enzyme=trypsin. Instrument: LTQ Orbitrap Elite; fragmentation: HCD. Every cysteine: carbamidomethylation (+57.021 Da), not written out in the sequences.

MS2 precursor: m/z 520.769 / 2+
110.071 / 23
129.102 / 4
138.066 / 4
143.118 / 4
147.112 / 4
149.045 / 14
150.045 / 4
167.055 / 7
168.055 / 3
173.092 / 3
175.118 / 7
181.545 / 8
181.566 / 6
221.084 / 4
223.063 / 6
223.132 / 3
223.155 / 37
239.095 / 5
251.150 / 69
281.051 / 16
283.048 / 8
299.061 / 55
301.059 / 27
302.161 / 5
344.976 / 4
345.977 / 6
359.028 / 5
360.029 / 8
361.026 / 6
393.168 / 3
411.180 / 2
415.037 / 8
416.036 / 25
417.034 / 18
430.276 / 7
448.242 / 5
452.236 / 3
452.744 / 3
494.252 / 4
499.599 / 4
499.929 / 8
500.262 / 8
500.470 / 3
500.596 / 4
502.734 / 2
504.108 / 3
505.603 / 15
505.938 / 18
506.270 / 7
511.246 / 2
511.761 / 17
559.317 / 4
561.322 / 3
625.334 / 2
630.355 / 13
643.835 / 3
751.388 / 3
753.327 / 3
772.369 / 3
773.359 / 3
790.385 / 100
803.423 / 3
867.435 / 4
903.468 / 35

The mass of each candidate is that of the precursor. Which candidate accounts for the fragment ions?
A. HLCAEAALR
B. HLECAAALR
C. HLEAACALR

The answer is A.

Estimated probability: 0.99
Ion assignments:
m/z 110.07: Imm-H
m/z 175.12: y(1)
m/z 223.16: a(2)
m/z 251.15: b(2)
m/z 393.17: b(3)-H2O
m/z 411.18: b(3)
m/z 430.28: y(4)
m/z 452.24: y(8)++
m/z 511.76: p-H2O++
m/z 559.32: y(5)
m/z 630.36: y(6)
m/z 753.33: b(7)
m/z 772.37: y(7)-H2O
m/z 773.36: y(7)-NH3
m/z 790.39: y(7)
m/z 903.47: y(8)